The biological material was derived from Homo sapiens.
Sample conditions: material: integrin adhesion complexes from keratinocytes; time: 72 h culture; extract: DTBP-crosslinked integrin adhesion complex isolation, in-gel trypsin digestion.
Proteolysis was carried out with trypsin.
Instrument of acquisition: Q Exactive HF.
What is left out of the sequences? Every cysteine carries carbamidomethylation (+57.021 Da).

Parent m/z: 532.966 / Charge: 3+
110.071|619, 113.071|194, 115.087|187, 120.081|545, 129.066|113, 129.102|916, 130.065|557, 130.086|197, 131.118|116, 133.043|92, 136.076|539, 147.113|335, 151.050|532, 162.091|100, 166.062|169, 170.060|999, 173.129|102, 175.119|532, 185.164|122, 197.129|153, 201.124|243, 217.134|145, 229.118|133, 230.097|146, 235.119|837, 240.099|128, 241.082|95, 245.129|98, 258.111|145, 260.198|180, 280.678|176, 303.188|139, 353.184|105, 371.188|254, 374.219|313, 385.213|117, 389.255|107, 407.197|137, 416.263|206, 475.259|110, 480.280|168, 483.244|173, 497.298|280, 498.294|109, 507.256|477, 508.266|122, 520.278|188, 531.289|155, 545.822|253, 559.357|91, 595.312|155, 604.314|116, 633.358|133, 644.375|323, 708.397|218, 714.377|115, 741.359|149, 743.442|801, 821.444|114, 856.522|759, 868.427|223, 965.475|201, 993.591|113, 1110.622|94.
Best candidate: AGKLDPHLVLDQLR and a sodium ion in place of a proton (+21.982 Da), position not fixed by the fragments
ID confidence: very likely, 90%
Peaks accounted for:
110.071  imm. H
120.081  b3-H2O++
129.066  b2
175.119  y1
245.129  b5-H2O++
371.188  b7++
416.263  y3
497.298  y8++
507.256  b5
531.289  y4
545.822  y9++
604.314  b6
644.375  y5
741.359  b7
743.442  y6
856.522  y7
993.591  y8